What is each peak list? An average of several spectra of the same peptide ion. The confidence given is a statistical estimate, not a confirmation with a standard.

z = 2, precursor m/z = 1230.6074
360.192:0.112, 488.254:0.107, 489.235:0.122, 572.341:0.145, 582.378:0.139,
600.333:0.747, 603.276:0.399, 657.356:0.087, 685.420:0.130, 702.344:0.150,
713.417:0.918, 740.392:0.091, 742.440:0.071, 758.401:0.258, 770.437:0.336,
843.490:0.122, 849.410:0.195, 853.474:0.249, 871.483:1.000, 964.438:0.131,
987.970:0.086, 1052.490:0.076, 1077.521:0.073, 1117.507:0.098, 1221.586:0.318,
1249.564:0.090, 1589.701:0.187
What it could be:
* LLMELIGTPNEGDLDFVNENAR - 99%
Calculated mass: 2459.2002 Da
Bonds covered: 13 of 21
Explained peaks:
y3	360.192
y4	489.235
a5	572.341
b5	600.333
y5	603.276
a6	685.420
y6	702.344
b6	713.417
a7	742.440
b7	770.437
a8	843.490
y7	849.410
b8-H2O	853.474
b8	871.483
y8	964.438
y9	1077.521
y20^2+	1117.507
parent-H2O^2+	1221.586
y11	1249.564
y14	1589.701

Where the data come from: The sample was taken from Zea mays. Ion dissociation was performed by CID.